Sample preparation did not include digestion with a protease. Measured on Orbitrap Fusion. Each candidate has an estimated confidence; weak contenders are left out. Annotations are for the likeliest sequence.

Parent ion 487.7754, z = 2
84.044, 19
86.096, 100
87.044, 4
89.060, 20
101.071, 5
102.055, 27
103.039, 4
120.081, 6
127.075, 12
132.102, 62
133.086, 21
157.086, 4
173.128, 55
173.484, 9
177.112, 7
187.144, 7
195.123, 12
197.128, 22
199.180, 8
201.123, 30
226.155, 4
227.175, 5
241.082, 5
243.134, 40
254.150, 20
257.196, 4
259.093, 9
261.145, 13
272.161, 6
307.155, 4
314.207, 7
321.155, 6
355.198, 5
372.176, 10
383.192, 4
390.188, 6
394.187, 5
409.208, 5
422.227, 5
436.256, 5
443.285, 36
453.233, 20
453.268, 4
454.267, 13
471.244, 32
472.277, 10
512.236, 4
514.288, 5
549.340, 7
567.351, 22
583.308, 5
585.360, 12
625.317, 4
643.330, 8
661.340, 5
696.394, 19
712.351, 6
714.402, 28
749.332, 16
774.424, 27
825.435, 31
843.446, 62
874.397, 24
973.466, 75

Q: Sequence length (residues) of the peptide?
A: Residues: 9.

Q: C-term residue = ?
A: Leucine or isoleucine (L/I)

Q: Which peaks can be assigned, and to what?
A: y1 = 132.10, y2 = 261.15, y3 = 390.19, y6 = 661.34, y7 = 774.42, b2 = 201.12, b3 = 314.21, b5 = 472.28, b6 = 585.36, b7 = 714.40, b8 = 843.45, y2-H2O = 243.13, y3-H2O = 372.18, y6-H2O = 643.33, b5-H2O = 454.27, b6-H2O = 567.35, b7-H2O = 696.39, b8-H2O = 825.44, a2 = 173.13, internal EE-H2O = 241.08, internal IGT-H2O = 254.15, internal EE = 259.09, internal IGT = 272.16, imm. E-H2O = 84.04, imm. L/I = 86.10, imm. E = 102.06

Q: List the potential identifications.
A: TVIGTIEEI
Confidence: secure

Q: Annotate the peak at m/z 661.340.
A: mz=661.340; ion=y6; description=the last 6 residues (GTIEEI), charge 1+

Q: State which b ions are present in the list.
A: b2, b3, b5, b6, b7 and b8.

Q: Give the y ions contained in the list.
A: y1, y2, y3, y6 and y7.